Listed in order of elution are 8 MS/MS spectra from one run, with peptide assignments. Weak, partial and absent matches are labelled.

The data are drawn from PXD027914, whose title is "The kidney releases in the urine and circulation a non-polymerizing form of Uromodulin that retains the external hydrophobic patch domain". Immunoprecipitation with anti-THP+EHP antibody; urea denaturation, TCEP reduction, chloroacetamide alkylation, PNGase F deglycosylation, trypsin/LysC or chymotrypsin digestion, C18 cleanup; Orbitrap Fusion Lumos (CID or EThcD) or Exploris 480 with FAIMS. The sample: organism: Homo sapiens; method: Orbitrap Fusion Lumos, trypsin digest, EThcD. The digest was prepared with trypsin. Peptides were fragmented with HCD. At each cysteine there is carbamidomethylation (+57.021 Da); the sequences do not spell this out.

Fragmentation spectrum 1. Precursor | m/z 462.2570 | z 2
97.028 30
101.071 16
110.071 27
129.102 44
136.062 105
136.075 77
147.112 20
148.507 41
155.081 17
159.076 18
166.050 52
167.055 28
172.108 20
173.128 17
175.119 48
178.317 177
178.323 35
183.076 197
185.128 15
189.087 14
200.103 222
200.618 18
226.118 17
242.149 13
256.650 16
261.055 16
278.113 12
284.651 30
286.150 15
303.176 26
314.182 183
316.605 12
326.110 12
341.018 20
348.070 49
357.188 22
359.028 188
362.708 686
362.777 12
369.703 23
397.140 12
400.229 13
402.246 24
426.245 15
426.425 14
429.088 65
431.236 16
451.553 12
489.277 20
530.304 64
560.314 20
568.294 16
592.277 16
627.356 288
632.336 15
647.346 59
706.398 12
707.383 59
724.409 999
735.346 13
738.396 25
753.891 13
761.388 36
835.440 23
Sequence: AQPPQVQR
How sure: 98%
Fragment annotation:
175.12,y1
303.18,y2
402.25,y3
530.30,y4
627.36,y5
314.18,y5++
724.41,y6
362.71,y6++
200.10,b2
286.15,y2-NH3
707.38,y6-NH3
835.44,y7-NH3
183.08,b2-NH3
172.11,a2
226.12,internal-QP
101.07,Imm-Q

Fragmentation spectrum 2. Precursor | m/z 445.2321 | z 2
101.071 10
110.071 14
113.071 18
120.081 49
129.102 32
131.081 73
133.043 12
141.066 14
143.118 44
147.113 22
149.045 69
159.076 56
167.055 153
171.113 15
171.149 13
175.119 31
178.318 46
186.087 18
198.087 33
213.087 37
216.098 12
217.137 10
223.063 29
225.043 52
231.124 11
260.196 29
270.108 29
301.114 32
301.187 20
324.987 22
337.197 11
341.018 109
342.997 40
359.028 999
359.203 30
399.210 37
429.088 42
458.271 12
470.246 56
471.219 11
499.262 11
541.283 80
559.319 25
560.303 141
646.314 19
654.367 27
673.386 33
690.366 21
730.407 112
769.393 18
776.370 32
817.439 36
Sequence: LGCTVPSR
How sure: 85%
Fragment annotation:
175.12,y1
359.20,y3
458.27,y4
559.32,y5
776.37,y7
171.11,b2
143.12,a2
133.04,Imm-C(cam)
Probable second peptide in the scan: ASGIDGQLK, 2+, precursor 444.74. Ions: y1 147.11, b2 159.08, b3 216.10, y2 260.20, y5 560.30, y6 673.39, y7 730.41, y8 817.44

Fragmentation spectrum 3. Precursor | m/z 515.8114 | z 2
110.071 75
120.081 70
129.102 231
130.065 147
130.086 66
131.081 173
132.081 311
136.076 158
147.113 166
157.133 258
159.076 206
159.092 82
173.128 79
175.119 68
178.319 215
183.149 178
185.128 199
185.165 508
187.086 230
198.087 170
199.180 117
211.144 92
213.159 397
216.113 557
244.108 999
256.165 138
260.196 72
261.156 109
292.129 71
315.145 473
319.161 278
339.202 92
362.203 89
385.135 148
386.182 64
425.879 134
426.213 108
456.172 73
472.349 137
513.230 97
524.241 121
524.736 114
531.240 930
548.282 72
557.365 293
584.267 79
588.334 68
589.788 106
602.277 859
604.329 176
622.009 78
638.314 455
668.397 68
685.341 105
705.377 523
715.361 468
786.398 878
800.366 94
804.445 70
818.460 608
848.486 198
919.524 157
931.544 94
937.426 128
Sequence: VLITSGELAK
How sure: 90%
Fragment annotation:
147.11,y1
604.33,y6
705.38,y7
818.46,y8
931.54,y9
213.16,b2
129.10,y1-H2O
130.09,y1-NH3
185.17,a2
Probable second peptide in the scan: GWAIAPDGDK, 2+, precursor 515.25. Ions: b2 244.11, b3 315.15, y3 319.16, y5 531.24, y6 602.28, y7 715.36, y8 786.40

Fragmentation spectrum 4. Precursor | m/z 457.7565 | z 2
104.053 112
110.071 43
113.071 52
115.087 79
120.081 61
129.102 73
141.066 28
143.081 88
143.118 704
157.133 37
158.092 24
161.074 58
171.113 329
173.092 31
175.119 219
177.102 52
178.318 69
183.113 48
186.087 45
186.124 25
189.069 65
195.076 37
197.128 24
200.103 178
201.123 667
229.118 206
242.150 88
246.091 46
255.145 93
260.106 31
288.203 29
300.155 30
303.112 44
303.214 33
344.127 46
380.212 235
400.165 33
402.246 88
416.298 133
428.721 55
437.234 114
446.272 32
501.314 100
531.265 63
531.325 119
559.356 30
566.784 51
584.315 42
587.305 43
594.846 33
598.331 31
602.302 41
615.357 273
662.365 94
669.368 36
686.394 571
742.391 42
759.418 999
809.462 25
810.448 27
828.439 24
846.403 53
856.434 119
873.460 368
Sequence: DLANVNLR
How sure: 95%
Fragment annotation:
175.12,y1
288.20,y2
402.25,y3
501.31,y4
615.36,y5
686.39,y6
229.12,b2
300.16,b3
158.09,y1-NH3
598.33,y5-NH3
669.37,y6-NH3
201.12,a2
Probable second peptide in the scan: AVAAGMNPMDLKR, 3+, precursor 458.57. Ions: b2 171.11, b3 242.15, y2 303.21, y3 416.30, y4 531.33, y5 662.37, y6 759.42, y7 873.46

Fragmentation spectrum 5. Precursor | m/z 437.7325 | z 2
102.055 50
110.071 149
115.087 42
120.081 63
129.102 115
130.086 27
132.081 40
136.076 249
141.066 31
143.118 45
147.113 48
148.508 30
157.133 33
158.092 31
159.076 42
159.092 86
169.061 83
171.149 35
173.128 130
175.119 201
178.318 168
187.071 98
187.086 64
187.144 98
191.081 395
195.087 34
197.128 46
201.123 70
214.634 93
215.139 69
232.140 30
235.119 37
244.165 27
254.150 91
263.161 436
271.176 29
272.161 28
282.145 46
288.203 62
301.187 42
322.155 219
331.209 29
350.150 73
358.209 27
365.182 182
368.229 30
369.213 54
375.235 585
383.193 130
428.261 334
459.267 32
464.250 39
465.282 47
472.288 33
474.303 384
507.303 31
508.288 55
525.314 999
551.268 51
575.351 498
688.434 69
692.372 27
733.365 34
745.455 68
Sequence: YWPPVGR
How sure: 80%
Fragment annotation:
175.12,y1
232.14,y2
331.21,y3
428.26,y4
214.63,y4++
525.31,y5
263.16,y5++
350.15,b2
158.09,y1-NH3
508.29,y5-NH3
322.16,a2
254.15,internal-PVG
136.08,Imm-Y
159.09,Imm-W

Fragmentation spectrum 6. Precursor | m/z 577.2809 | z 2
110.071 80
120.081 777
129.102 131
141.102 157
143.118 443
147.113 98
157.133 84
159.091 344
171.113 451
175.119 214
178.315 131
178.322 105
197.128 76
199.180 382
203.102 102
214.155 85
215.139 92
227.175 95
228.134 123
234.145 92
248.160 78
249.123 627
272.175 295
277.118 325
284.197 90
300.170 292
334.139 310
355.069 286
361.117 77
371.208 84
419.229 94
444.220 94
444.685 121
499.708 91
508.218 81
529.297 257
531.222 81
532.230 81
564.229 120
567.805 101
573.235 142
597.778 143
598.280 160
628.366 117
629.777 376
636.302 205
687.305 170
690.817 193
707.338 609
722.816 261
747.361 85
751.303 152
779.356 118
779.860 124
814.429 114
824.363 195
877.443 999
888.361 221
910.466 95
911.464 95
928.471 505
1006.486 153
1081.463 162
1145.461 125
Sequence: not identified
Some peaks fit a peptide that may have been co-isolated: VALWLEQHQDM(ox)ADR, 3+, precursor 576.61. Ions: b2 171.11, y1 175.12, b3 284.20, y4 508.22, y6 751.30, y7 888.36, y9 1145.46

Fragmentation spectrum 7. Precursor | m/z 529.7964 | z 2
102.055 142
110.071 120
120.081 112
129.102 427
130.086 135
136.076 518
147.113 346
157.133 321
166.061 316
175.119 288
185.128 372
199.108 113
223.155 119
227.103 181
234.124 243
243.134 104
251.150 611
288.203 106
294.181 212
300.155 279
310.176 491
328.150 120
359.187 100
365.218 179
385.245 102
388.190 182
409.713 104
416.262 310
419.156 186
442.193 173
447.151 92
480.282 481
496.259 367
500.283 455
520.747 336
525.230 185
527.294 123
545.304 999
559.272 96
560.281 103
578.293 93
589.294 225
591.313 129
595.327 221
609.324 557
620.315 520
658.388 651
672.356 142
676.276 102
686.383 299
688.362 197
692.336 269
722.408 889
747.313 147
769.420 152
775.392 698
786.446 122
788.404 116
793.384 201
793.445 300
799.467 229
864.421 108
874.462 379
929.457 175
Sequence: ALDTIEQLR
How sure: 90%
Fragment annotation:
175.12,y1
288.20,y2
416.26,y3
545.30,y4
658.39,y5
874.46,y7
185.13,b2
300.16,b3
527.29,y4-H2O
157.13,a2
102.06,Imm-E
Probable second peptide in the scan: IHPETNTALEGLYK, 3+, precursor 529.28. Ions: y1 147.11, b2 251.15, y2 310.18, y4 480.28, b5 578.29, y5 609.32, b6 692.34, y6 722.41, b7 793.38, y7 793.45, b8 864.42

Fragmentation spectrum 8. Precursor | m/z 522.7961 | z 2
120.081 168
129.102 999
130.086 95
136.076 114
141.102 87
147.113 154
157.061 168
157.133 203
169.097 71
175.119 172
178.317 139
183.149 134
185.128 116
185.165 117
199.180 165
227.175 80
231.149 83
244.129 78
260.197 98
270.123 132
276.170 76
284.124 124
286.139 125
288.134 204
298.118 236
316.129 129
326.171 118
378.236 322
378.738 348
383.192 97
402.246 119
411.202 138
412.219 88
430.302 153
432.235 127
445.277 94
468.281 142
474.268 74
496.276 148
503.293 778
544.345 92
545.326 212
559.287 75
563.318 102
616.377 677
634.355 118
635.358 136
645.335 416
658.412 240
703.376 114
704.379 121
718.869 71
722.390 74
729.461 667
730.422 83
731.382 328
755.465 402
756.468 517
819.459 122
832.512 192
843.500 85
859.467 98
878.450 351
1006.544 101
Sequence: EWLLTQVR
How sure: 90%
Fragment annotation:
175.12,y1
402.25,y3
503.29,y4
616.38,y5
729.46,y6
316.13,b2
298.12,b2-H2O
411.20,b3-H2O
288.13,a2
Probable second peptide in the scan: KLYASASSPLDGLIK, 3+, precursor 521.63. Ions: y1 147.11, y2 260.20, y4 430.30, y5 545.33, b5 563.32, b6 634.36, y6 658.41, y7 755.47